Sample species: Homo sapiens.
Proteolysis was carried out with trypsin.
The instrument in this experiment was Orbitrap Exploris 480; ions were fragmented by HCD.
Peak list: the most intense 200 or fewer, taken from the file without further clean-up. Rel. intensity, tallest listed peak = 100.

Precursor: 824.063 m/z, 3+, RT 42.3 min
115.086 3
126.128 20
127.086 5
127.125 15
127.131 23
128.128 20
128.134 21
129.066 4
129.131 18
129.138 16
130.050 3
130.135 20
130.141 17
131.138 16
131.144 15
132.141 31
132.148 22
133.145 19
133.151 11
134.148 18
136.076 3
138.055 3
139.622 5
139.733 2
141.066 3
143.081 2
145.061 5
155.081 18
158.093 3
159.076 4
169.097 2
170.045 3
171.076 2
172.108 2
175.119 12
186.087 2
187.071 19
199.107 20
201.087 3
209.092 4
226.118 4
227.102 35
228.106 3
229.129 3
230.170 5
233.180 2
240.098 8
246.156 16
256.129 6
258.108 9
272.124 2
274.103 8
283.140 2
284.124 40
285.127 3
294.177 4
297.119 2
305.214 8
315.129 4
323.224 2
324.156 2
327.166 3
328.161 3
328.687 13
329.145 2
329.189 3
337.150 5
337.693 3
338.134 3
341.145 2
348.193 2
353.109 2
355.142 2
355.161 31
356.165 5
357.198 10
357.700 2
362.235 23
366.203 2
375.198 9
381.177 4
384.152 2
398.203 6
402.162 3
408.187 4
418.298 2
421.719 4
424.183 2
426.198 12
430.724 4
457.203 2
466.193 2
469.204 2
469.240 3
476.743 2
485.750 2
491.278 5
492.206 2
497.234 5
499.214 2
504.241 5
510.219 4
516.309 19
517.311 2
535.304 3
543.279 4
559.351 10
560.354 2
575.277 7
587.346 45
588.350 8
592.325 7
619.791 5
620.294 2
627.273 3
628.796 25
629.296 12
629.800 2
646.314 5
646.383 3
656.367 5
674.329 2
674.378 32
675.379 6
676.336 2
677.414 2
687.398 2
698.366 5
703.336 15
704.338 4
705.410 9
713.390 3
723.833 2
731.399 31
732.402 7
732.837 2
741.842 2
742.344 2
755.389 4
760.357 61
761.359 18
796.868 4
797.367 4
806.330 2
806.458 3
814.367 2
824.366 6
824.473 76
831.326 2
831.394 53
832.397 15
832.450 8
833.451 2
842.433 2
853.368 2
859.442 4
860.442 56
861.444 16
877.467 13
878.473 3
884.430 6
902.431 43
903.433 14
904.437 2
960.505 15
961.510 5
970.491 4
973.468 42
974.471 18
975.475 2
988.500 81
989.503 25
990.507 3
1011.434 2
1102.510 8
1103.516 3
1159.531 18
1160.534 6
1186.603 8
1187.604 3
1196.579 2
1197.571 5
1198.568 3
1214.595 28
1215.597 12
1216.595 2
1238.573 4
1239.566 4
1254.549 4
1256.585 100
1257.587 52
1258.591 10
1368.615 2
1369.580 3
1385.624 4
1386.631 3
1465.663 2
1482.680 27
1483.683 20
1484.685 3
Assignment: [+304.2071]-GPGASGEQPEPGEAAAGGAAEEAR (almost certain)
Modified residues: a TMTpro tag on the N-terminus
Elemental formula: C95[13C]7H161N29[15N]2O40
Calculated monoisotopic mass: 2469.1693 Da
Share of listed intensity explained: 85%
Bonds covered: 22 of 23
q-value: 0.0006
Precursor neutral mass: 2469.167 Da
Residues the ladder does not order: P2-G3
Peak labels:
175.119 → y1
246.156 → y2
375.198 → y3
504.241 → y4
575.277 → y5
646.314 → y6
703.336 → y7
760.357 → y8
831.394 → y9
902.431 → y10
973.468 → y11
1102.510 → y12
1159.531 → y13
1256.585 → y14
628.796 → y14++
1385.624 → y15
1482.680 → y16
741.842 → y16++
362.235 → b1
516.309 → b3
587.346 → b4
674.378 → b5
731.399 → b6
860.442 → b7
988.500 → b8
1214.595 → b10
158.093 → y1-NH3
229.129 → y2-NH3
742.344 → y8-H2O
814.367 → y9-NH3
1238.573 → y14-H2O
1239.566 → y14-NH3
619.791 → y14-H2O++
1465.663 → y16-NH3
732.837 → y16-H2O++
796.868 → y17-H2O++
656.367 → b5-H2O
713.390 → b6-H2O
842.433 → b7-H2O
970.491 → b8-H2O
1196.579 → b10-H2O
1197.571 → b10-NH3
559.351 → a4
646.383 → a5
832.450 → a7
960.505 → a8
1186.603 → a10
115.086 → internal-AA-CO
127.086 → internal-PG-CO
129.066 → internal-GA
141.066 → internal-AS-H2O
143.081 → internal-AA
145.061 → internal-SG
155.081 → internal-PG
159.076 → internal-AS
186.087 → internal-AGG
187.071 → internal-GE
199.107 → internal-PE-CO
201.087 → internal-EA
209.092 → internal-PE-H2O
226.118 → internal-QP
227.102 → internal-PE
240.098 → internal-EQ-H2O
258.108 → internal-EQ
272.124 → internal-EAA
274.103 → internal-SGE
284.124 → internal-EPG
297.119 → internal-GEQ-H2O
315.129 → internal-GEQ
324.156 → internal-PEP
329.145 → internal-GEAA
337.150 → internal-EQP-H2O
355.161 → internal-EQP
381.177 → internal-PEPG
402.162 → internal-SGEQ
426.198 → internal-PGEAA
497.234 → internal-PGEAAA
499.214 → internal-PGASGE
510.219 → internal-PEPGE
305.214 → intact tag
126.128 → reporter
127.125 → reporter
127.131 → reporter
128.128 → reporter
128.134 → reporter
129.131 → reporter
129.138 → reporter
130.135 → reporter
130.141 → reporter
131.138 → reporter
131.144 → reporter
132.141 → reporter
132.148 → reporter
133.145 → reporter
133.151 → reporter
134.148 → reporter
228.106 → internal-PE isotope
285.127 → internal-EPG isotope
356.165 → internal-EQP isotope
517.311 → b3 isotope
560.354 → a4 isotope
588.350 → b4 isotope
620.294 → y14-H2O++ isotope
629.296 → y14++ isotope
629.800 → y14++ 2nd isotope
675.379 → b5 isotope
704.338 → y7 isotope
732.402 → b6 isotope
761.359 → y8 isotope
797.367 → y17-H2O++ isotope
832.397 → y9 isotope
833.451 → a7 isotope
861.444 → b7 isotope
903.433 → y10 isotope
904.437 → y10 2nd isotope
961.510 → a8 isotope
974.471 → y11 isotope
975.475 → y11 2nd isotope
989.503 → b8 isotope
990.507 → b8 2nd isotope
1103.516 → y12 isotope
1160.534 → y13 isotope
1187.604 → a10 isotope
1198.568 → b10-NH3 isotope
1215.597 → b10 isotope
1216.595 → b10 2nd isotope
1257.587 → y14 isotope
1258.591 → y14 2nd isotope
1386.631 → y15 isotope
1483.683 → y16 isotope
1484.685 → y16 2nd isotope